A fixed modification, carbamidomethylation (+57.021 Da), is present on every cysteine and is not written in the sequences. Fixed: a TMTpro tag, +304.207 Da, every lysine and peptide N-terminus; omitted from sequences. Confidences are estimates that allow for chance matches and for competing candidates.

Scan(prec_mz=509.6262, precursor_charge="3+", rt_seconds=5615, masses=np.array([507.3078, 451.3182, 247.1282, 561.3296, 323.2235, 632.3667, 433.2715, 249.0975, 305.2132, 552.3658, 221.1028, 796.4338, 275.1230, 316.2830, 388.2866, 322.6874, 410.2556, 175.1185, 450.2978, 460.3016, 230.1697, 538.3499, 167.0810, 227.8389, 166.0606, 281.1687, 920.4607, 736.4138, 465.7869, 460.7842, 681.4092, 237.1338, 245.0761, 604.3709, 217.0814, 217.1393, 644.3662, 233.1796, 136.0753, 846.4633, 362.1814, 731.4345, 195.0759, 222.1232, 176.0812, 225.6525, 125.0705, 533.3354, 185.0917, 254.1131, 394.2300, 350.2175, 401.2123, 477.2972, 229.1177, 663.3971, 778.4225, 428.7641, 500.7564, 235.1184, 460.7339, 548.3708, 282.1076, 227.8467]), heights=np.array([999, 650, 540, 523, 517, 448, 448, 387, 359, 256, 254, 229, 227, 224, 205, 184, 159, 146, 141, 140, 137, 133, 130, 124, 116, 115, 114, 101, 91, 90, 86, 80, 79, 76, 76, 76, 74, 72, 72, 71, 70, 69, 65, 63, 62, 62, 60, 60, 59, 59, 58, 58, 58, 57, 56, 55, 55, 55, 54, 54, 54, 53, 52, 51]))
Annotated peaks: 451.32: y1; 552.37: y2; 681.41: y3; 796.43: y4; 433.27: b1; 561.33: b2; 632.37: b3; 731.43: b4; 846.46: b5; 663.40: y3-H2O; 778.42: y4-H2O; 533.34: a2; 604.37: a3; 305.21: cleaved tag
Shortlist:
  QQAVDETK | confident
Molecular formula: C53[13C]14H113N13[15N]4O22; Calculated mass: 1525.8597 Da; Bond coverage: 7 of 7; Taxon: Homo sapiens; Observed mass: 1525.857 Da; Order taken from the database: none

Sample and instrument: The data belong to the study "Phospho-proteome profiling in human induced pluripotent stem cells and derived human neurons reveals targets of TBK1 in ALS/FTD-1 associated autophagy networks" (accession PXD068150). The sample analysed here came from Homo sapiens. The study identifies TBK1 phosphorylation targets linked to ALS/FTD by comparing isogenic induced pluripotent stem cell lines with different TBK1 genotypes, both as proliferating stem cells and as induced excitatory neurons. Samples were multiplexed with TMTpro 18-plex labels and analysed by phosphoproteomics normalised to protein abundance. The sample: method: TMTpro 18-plex, Orbitrap HCD MS2. Enzyme: trypsin. Tandem mass spectra were obtained by HCD.